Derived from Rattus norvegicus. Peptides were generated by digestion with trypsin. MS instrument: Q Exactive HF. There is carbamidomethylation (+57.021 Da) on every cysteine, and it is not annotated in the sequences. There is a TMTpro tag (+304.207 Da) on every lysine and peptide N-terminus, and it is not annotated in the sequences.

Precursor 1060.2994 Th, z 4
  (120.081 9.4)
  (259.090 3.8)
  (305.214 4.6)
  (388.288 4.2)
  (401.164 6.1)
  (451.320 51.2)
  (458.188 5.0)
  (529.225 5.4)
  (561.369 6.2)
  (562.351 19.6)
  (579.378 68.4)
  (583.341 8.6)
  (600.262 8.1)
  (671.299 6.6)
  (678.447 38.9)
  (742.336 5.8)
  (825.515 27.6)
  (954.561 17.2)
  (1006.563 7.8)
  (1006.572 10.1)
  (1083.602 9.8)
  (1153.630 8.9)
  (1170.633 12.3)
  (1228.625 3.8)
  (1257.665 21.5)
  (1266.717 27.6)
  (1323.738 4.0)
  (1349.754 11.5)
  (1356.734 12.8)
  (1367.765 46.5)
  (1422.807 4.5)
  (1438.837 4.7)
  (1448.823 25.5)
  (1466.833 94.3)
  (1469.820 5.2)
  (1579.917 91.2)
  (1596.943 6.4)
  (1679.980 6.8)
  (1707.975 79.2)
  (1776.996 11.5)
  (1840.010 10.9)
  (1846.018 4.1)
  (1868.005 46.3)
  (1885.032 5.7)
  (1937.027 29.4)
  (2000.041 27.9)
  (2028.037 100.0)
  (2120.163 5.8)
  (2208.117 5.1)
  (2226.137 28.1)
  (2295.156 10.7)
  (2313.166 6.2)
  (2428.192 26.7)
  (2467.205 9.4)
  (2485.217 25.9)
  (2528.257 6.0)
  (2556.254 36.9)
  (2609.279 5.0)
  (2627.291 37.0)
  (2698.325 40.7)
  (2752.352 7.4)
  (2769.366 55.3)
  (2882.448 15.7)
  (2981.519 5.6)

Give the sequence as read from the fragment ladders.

Precursor: m/z 1060.2994; charge: 4+; neutral mass: 4237.168 Da.

The y series goes from the C-terminus, and its starting value is water plus a proton (19.018):
y1 451.320: +432.302 = K(+304.21)
y2 579.378: +128.058 = Q
y3 678.447: +99.069 = V
y4 825.515: +147.068 = F
y5 954.561: +129.046 = E
y6 1083.602: +129.041 = E
y7 1170.633: +87.031 = S
y8 1257.665: +87.032 = S
y9 1356.734: +99.069 = V
y10 1469.820: +113.086 = L/I
Last y -> MH+ (whole peptide): 2768.36 = residues not identified by this step

For the b series, read from the N-terminus and start from a proton (1.007):
b ion 1006.563: +1005.556 = residues not identified by this step
b ion 1153.630: +147.067 = F
b ion 1266.717: +113.087 = L/I
b ion 1367.765: +101.048 = T
b ion 1466.833: +99.068 = V
b ion 1579.917: +113.084 = L/I
b ion 1707.975: +128.058 = Q
b ion 1868.005: +160.030 = C(+57.02)
b ion 2028.037: +160.032 = C(+57.02)
b ion 2226.137: +198.100 = a mass that would fit P + T
b ion 2313.166: +87.029 = S
b ion 2428.192: +115.026 = D
b ion 2485.217: +57.025 = G
b ion 2556.254: +71.037 = A
b ion 2627.291: +71.037 = A
b ion 2698.325: +71.034 = A
b ion 2769.366: +71.041 = A
b ion 2882.448: +113.082 = L/I
b ion 2981.519: +99.071 = V

From these steps alone: [gap 1005.556]FLTVLQCC[gap 198.100]SDGAAAALVSSEEFVQK. L stands for leucine or isoleucine, which have the same mass.

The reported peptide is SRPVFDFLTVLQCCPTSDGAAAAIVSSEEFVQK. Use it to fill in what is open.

(tmtpro)-SRPVFD accounts for the 1005.556 gap (calc. 1005.557).
PT accounts for the 198.100 gap (calc. 198.100).
Its calculated mass is 4237.168 Da, and the precursor gives 4237.168.

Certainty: very high
Fragment matches: immonium F = 120.081, int(EE) = 259.090, whole tag = 305.214, int(PTSD) = 401.164, y1 = 451.320, int(PTSDG) = 458.188, int(PTSDGA) = 529.225, y2-H2O = 561.369, y2-NH3 = 562.351, y2 = 579.378, y3 = 678.447, y4 = 825.515, y5 = 954.561, b6 = 1006.563, y6 = 1083.602, b7 = 1153.630, y7 = 1170.633, y8 = 1257.665, b8 = 1266.717, b9-H2O = 1349.754, y9 = 1356.734, b9 = 1367.765, a10 = 1438.837, b10-H2O = 1448.823, b10 = 1466.833, y10 = 1469.820, b11 = 1579.917, a12 = 1679.980, b12 = 1707.975, a13 = 1840.010, b13 = 1868.005, a14 = 2000.041, b14 = 2028.037, b16-H2O = 2208.117, b16 = 2226.137, b17-H2O = 2295.156, b17 = 2313.166, b18 = 2428.192, b19-H2O = 2467.205, b19 = 2485.217, a20 = 2528.257, b20 = 2556.254, b21-H2O = 2609.279, b21 = 2627.291, b22 = 2698.325, b23-NH3 = 2752.352, b23 = 2769.366, b24 = 2882.448, b25 = 2981.519